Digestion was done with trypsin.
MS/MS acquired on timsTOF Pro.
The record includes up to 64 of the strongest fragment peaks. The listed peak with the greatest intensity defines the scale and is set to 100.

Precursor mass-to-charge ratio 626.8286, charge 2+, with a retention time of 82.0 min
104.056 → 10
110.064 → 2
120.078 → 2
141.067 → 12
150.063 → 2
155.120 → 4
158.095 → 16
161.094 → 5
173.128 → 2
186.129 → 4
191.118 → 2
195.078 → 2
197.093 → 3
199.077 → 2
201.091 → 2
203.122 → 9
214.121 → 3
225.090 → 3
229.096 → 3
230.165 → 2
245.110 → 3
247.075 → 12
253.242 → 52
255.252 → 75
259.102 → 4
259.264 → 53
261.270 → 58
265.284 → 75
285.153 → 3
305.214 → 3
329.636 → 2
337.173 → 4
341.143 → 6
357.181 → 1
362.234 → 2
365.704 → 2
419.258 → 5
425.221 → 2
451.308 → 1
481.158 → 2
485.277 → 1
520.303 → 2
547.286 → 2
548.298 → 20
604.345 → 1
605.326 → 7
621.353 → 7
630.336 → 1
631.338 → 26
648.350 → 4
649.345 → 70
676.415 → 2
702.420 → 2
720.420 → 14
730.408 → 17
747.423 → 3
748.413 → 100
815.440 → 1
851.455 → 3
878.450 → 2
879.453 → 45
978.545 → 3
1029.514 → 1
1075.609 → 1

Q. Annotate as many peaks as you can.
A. y2 at 161.094 | b1 at 362.234 | b2 at 419.258 | b3 at 548.298 | b4 at 649.345 | b5 at 748.413 | b6 at 879.453 | b4-H2O at 631.338 | b5-H2O at 730.408 | a3 at 520.303 | a4 at 621.353 | a5 at 720.420 | a6 at 851.455 | int VNA at 285.153 | whole tag at 305.214

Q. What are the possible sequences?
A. (tmtpro)-GGETVMVNAA (99%)

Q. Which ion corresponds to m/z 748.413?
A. m/z 748.413 represents b5, namely the first 5 residues (GGETV), charge 1+.

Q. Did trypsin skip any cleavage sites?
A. Zero missed sites.